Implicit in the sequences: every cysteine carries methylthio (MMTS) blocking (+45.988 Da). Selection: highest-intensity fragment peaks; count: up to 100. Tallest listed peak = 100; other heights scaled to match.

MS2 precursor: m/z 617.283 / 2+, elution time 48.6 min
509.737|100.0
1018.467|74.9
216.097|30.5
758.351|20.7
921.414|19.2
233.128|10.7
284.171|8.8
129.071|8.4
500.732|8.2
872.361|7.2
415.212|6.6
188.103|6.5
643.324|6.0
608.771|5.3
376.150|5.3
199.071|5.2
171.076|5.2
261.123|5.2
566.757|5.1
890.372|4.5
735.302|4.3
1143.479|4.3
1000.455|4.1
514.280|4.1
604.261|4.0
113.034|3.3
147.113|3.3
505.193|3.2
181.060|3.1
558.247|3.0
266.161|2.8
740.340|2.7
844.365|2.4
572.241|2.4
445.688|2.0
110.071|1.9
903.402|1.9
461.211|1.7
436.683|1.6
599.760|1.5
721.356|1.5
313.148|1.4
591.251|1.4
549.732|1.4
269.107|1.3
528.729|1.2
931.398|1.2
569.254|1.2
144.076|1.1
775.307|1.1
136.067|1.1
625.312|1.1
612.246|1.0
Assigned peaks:
| m/z | ion |
|---|---|
| 147.113 | y1 |
| 284.171 | y2 |
| 415.212 | y3 |
| 514.280 | y4 |
| 643.324 | y5 |
| 758.351 | y6 |
| 921.414 | y7 |
| 461.211 | y7++ |
| 1018.467 | y8 |
| 509.737 | y8++ |
| 566.757 | y9++ |
| 216.097 | b2 |
| 313.148 | b3 |
| 266.161 | y2-H2O |
| 625.312 | y5-H2O |
| 740.340 | y6-H2O |
| 903.402 | y7-H2O |
| 1000.455 | y8-H2O |
| 500.732 | y8-H2O++ |
| 558.247 | y9-NH3++ |
| 199.071 | b2-NH3 |
| 188.103 | a2 |
| 608.771 | parent-NH3++ |
| 233.128 | internal-PY-CO |
| 261.123 | internal-PY |
| 269.107 | internal-MH |
| 376.150 | internal-PYD |
| 505.193 | internal-PYDE |
| 604.261 | internal-PYDEV |
| 735.302 | internal-PYDEVM |
| 110.071 | immonium H |
Hits:
1. TNPYDEVMHK (secure, 99%)
Calculated mass: 1232.5496 Da; Bonds covered: 9 of 9; Precursor neutral mass: 1232.551 Da

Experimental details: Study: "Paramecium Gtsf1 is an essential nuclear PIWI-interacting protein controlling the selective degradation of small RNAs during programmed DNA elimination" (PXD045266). The sample was prepared from Paramecium triaurelia. Sample details: strain: 51; material: whole cells; time: about 1.5 h before onset of autogamy; extract: anti-FLAG immunoprecipitation. Protease used: trypsin. Data acquired on LTQ Orbitrap Elite.